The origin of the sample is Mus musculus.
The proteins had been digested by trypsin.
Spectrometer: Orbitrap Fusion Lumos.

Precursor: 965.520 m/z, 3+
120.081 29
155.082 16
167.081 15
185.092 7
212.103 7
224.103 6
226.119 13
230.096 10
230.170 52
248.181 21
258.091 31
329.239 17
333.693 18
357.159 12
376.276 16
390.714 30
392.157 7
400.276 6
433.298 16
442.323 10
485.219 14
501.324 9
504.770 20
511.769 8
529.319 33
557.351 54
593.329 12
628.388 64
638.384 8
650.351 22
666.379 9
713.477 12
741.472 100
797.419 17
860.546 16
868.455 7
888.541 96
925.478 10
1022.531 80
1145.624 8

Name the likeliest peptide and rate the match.
[+229.1629]-VLDALFPC[+57.0215]VQGGTTAIPGAFGC[+57.0215]GK[+229.1629] 99%

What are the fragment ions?
| m/z | ion |
|---|---|
| 376.276 | y1 |
| 433.298 | y2 |
| 593.329 | y3 |
| 650.351 | y4 |
| 797.419 | y5 |
| 868.455 | y6 |
| 925.478 | y7 |
| 1022.531 | y8 |
| 511.769 | y8++ |
| 329.239 | b1 |
| 442.323 | b2 |
| 557.351 | b3 |
| 628.388 | b4 |
| 741.472 | b5 |
| 888.541 | b6 |
| 1145.624 | b8 |
| 713.477 | a5 |
| 860.546 | a6 |
| 155.082 | int. PG |
| 226.119 | int. PGA |
| 230.096 | int. PC[+57.0215]-CO |
| 258.091 | int. PC[+57.0215] |
| 357.159 | int. PC[+57.0215]V |
| 485.219 | int. PC[+57.0215]VQ |
| 120.081 | imm(F) |
| 230.170 | tag ion |

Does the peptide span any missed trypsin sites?
None were missed.

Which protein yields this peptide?
V-type proton ATPase catalytic subunit A (Atp6v1a, P50516), residues 233 to 256.

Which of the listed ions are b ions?
b1, b2, b3, b4, b5, b6 and b8.

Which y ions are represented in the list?
y1, y2, y3, y4, y5, y6, y7 and y8.